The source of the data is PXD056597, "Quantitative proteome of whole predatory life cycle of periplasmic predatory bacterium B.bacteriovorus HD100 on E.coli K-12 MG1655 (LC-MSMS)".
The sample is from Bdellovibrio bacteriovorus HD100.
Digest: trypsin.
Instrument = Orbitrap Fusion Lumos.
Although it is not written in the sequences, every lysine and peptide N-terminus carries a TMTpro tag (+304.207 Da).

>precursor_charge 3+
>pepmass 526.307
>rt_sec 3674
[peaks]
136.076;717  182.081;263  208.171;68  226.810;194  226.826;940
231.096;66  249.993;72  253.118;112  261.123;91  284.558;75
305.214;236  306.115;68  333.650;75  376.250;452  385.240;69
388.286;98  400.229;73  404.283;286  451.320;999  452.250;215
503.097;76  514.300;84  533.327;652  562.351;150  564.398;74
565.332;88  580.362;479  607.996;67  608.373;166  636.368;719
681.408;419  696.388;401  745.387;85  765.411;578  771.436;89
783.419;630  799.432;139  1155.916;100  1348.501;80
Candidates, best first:
1) VEYSLTEK (confident)
Modified residues: only the fixed ones; Elemental formula: C59[13C]14H119N11[15N]4O22; Calculated mass: 1575.9005 Da; Explained intensity: 55%; Bond coverage: 7 of 7; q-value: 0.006; Source protein: HTH hxlR-type domain-containing protein (Bd3683, Q6MH73); Protein positions: 79-86; Organism: Bdellovibrio bacteriovorus
What each peak is: 136.076 is imm(Y) | 231.096 is int(TE) | 305.214 is whole tag | 404.283 is b1 | 451.320 is y1 | 533.327 is b2 | 562.351 is y2-H2O | 580.362 is y2 | 681.408 is y3 | 696.388 is b3 | 765.411 is b4-H2O | 783.419 is b4